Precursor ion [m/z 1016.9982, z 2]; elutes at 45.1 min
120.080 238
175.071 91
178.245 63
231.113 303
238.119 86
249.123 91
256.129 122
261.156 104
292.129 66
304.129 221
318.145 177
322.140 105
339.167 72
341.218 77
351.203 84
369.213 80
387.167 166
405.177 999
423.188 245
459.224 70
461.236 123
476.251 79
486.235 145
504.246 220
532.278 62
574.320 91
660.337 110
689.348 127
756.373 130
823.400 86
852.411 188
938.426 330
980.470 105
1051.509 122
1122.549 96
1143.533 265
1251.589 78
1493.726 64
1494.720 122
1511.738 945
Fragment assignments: 405.18 (b4-H2O), 1511.74 (y13), 231.11 (int FT-H2O), 1143.53 (y9), 423.19 (b4), 120.08 (immonium F), 304.13 (b3-H2O), 504.25 (b5-H2O), 852.41 (y7), 756.37 (y13++), 689.35 (y6), 461.24 (y4), 1494.72 (y13-NH3), 256.13 (int PGT), 660.34 (int PGTIYQ), 980.47 (y8), 322.14 (b3), 261.16 (y2), 175.07 (b2), 249.12 (int FT), 574.32 (y5), 238.12 (int PGT-H2O), 369.21 (int PGTI), 292.13 (int YQ), 1493.73 (y13-H2O), 532.28 (int PGTIY)
Interpretation: SSFTVPGTIYQYDIAENK
Confidence: secure
Also possible: none close
Modified residues: none
Molecular formula: C92H137N21O31
Theoretical neutral mass: 2031.9789 Da
Matched intensity: 76%
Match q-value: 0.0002
Cleavage: one end was not made by the enzyme
Residues whose order the peaks leave open: P6-I9, A15-E16, N17-K18

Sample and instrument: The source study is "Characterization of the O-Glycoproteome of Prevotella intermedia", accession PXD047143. The sample was obtained from Prevotella intermedia ATCC 25611 = DSM 20706. The sample: strain: ATCC 25611. Protease for the digest: trypsin. The experiment used Orbitrap Fusion Lumos as its mass spectrometer.